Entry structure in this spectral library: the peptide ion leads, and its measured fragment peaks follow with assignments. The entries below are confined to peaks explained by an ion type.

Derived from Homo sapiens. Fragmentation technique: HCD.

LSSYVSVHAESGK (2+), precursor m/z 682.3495
110.072|0.030 = immonium H
129.103|0.083 = y1-H2O
130.087|0.025 = y1-NH3
136.076|0.205 = immonium Y
147.114|0.028 = y1
173.130|0.149 = a2
183.114|0.103 = b2-H2O
186.124|0.011 = y2-H2O
187.109|0.017 = y2-NH3
201.124|0.148 = b2
204.136|0.074 = y2
209.105|0.018 = internal HA
223.109|0.169 = internal SY-CO
235.146|0.063 = internal YV-CO
251.104|0.186 = internal SY
263.141|0.017 = internal YV
270.146|0.282 = b3-H2O
288.158|0.061 = b3
291.168|0.199 = y3
320.128|0.114 = internal SSY-H2O
324.169|0.026 = internal SVH
332.163|0.029 = internal SYV-H2O
338.139|0.120 = internal SSY
350.174|0.030 = internal SYV
364.193|0.017 = y7++
395.206|0.026 = internal SVHA
402.199|0.022 = y4-H2O
407.708|0.032 = y8++
420.209|0.126 = y4
423.226|0.132 = a4
433.211|0.097 = b4-H2O
437.205|0.101 = internal SSYV
451.225|0.030 = b4
457.244|0.089 = y9++
491.248|0.260 = y5
538.778|0.070 = y10++
573.285|0.115 = y11-H2O++
582.291|0.300 = y11++
610.296|0.028 = y6-H2O
625.807|0.206 = y12++
628.308|0.474 = y6
673.346|0.089 = precursor-H2O++
727.375|0.216 = y7
796.398|0.066 = y8-H2O
814.409|1.000 = y8
873.451|0.031 = b8
895.470|0.026 = y9-H2O
913.479|0.576 = y9
1073.543|0.029 = b10
1076.544|0.178 = y10
1163.580|0.295 = y11
1250.594|0.112 = y12
ID confidence: 99%

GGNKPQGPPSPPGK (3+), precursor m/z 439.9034
101.072|0.077 = immonium Q
115.051|0.116 = b2
129.103|0.382 = y1-H2O
130.086|0.089 = y1-NH3
147.113|0.160 = y1
204.135|0.027 = y2
283.140|0.145 = b6-NH3++
283.178|0.056 = y3-H2O
291.667|0.063 = y6++
301.187|0.200 = y3
311.651|0.030 = b7-NH3++
340.163|0.067 = b4-NH3
340.193|0.225 = y7++
357.189|0.028 = b4
380.229|0.091 = y4-H2O
398.241|1.000 = y4
467.264|0.023 = y5-H2O
485.273|0.113 = y5
545.307|0.028 = y11++
564.316|0.093 = y6-H2O
565.273|0.023 = b6-NH3
582.327|0.385 = y6
622.294|0.161 = b7-NH3
639.321|0.397 = b7
679.379|0.103 = y7
736.399|0.103 = y8
961.509|0.069 = y10
ID confidence: 99%

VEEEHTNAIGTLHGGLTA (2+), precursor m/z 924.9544
110.071|0.819 = immonium H
191.101|0.162 = y2
195.086|0.059 = internal HG
201.121|0.147 = a2
228.132|0.063 = internal GGL
229.116|0.268 = b2
239.112|0.074 = internal HT
252.106|0.053 = internal HGG
259.091|0.060 = internal EE
267.108|0.065 = internal EH
329.179|0.172 = internal GGLT
358.159|0.133 = b3
365.189|0.200 = internal LHGG
400.214|0.125 = y5-H2O
409.216|0.070 = internal GTLH
487.200|0.054 = b4
537.274|0.156 = y6-H2O
555.286|0.617 = y6
596.263|0.262 = a5
624.255|0.380 = b5
668.364|0.168 = y7
672.847|0.181 = y14-H2O++
681.853|0.204 = y14++
707.829|0.056 = b13-NH3++
716.344|0.232 = b13++
725.300|0.269 = b6
735.842|0.135 = b14-H2O++
737.369|0.156 = y15-H2O++
744.857|0.319 = b14++
764.363|0.191 = b15-H2O++
764.853|0.158 = b15-NH3++
769.409|0.063 = y8
773.362|0.563 = b15++
773.864|0.593 = b15++ iso1
801.891|0.078 = y16-H2O++
808.413|0.159 = y9-H2O
810.896|0.165 = y16++
811.391|0.196 = y16++ iso1
820.899|0.057 = b16-H2O++
826.435|0.604 = y9
829.905|0.458 = b16++
830.407|0.587 = b16++ iso1
839.341|0.058 = b7
866.403|0.058 = y17-H2O++
866.916|0.068 = y17-NH3++
871.423|0.351 = b17-H2O++
880.428|0.143 = b17++
880.923|0.237 = b17++ iso1
892.374|0.141 = b8-H2O
910.379|0.466 = b8
915.947|0.504 = precursor-H2O++
916.445|1.000 = precursor-NH3++
939.527|0.302 = y10
1005.456|0.055 = b9-H2O
1010.541|0.138 = y11
1023.468|0.464 = b9
1080.485|0.150 = b10
1124.584|0.239 = y12
1163.517|0.125 = b11-H2O
1181.535|0.065 = b11
1225.641|0.269 = y13
1276.595|0.204 = b12-H2O
1294.607|0.212 = b12
ID confidence: 99%

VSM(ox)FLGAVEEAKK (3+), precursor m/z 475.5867
120.080|0.140 = immonium F
129.102|0.665 = y1-H2O
130.086|0.116 = y1-NH3
147.113|0.180 = y1
159.113|0.259 = a2
187.108|0.130 = b2
228.134|0.076 = internal GAV
242.151|0.047 = internal LGA
257.198|0.063 = y2-H2O
275.207|0.212 = y2
293.662|0.103 = y5-H2O++
316.134|0.063 = b3-H2O
329.181|0.154 = internal EAK
330.130|0.069 = internal EEA
334.143|0.128 = b3
346.244|0.309 = y3
352.204|0.075 = y6++
357.178|0.051 = internal GAVE
364.132|0.103 = internal SM(ox)F-H2O
382.142|0.530 = internal SM(ox)F
389.220|0.058 = internal FLGA
408.195|0.141 = internal M(ox)FL
416.234|0.059 = y8++
429.201|0.060 = internal AVEE
453.219|0.069 = a4
457.274|0.121 = y4-H2O
458.223|0.163 = internal EEAK
472.777|0.060 = y9++
481.210|0.109 = b4
576.287|0.043 = b5-H2O
586.318|0.170 = y5-H2O
604.329|0.637 = y5
658.352|0.086 = b7-CH4SO
663.349|0.066 = y12++
703.399|0.293 = y6
722.367|0.055 = b7
774.435|0.141 = y7
831.472|1.000 = y8
ID confidence: 99%

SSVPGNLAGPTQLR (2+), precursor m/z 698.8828
101.072|0.045 = immonium Q
112.087|0.020 = immonium R-NH3
127.087|0.042 = internal PG-CO
129.066|0.032 = internal AG
155.082|0.118 = internal PG
157.061|0.040 = b2-H2O
158.093|0.018 = y1-NH3
172.072|0.020 = internal GN
175.071|0.060 = b2
175.119|0.171 = y1
197.129|0.039 = internal VP
200.140|0.039 = internal NL-CO
226.119|0.073 = internal AGP
228.135|0.040 = internal NL
256.130|0.184 = b3-H2O
269.125|0.359 = internal PGN
285.157|0.015 = internal GNL
288.204|0.038 = y2
382.209|0.213 = internal PGNL
453.246|0.125 = internal PGNLA
510.269|0.016 = internal PGNLAG
553.310|0.059 = y11-H2O++
553.803|0.096 = y11-NH3++
562.315|0.589 = y11++
611.847|0.081 = y12++
614.363|0.228 = y5
654.358|0.036 = y6-NH3
671.384|0.836 = y6
742.421|0.926 = y7
855.506|0.204 = y8
969.549|0.142 = y9
1026.570|0.274 = y10
1106.593|0.049 = y11-NH3
1123.624|1.000 = y11
ID confidence: 99%

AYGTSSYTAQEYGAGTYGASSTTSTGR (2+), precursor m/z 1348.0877
136.075|0.235 = immonium Y
159.076|0.041 = internal GT
175.117|0.124 = y1
207.111|0.062 = a2
221.089|0.040 = internal YG
232.140|0.313 = y2
235.106|0.115 = b2
258.106|0.039 = internal QE
333.186|0.256 = y3
393.172|0.057 = b4
420.218|0.440 = y4
439.178|0.036 = internal TSSY
462.197|0.069 = b5-H2O
478.188|0.059 = internal QEYG
521.266|0.389 = y5
549.227|0.169 = b6-H2O
567.232|0.041 = b6
622.313|0.245 = y6
709.342|0.404 = y7
712.284|0.179 = b7-H2O
730.298|0.060 = b7
796.373|0.664 = y8
813.345|0.284 = b8-H2O
831.338|0.169 = b8
867.413|0.273 = y9
884.371|0.248 = b9-H2O
902.380|0.124 = b9
924.431|0.983 = y10
1030.433|0.133 = b10
1087.497|0.575 = y11
1141.465|0.126 = b11-H2O
1159.464|0.177 = b11
1188.560|0.214 = y12
1227.561|0.062 = y13-H2O
1245.562|1.000 = y13
1304.516|0.135 = b12-H2O
1322.532|0.069 = b12
1339.060|0.138 = precursor-H2O++
1373.620|0.961 = y15
1432.585|0.050 = b14-H2O
1450.594|0.058 = b14
1536.679|0.723 = y16
1665.708|0.367 = y17
1776.770|0.041 = y18-NH3
1793.774|0.300 = y18
1864.824|0.320 = y19
1965.899|0.243 = y20
ID confidence: 99%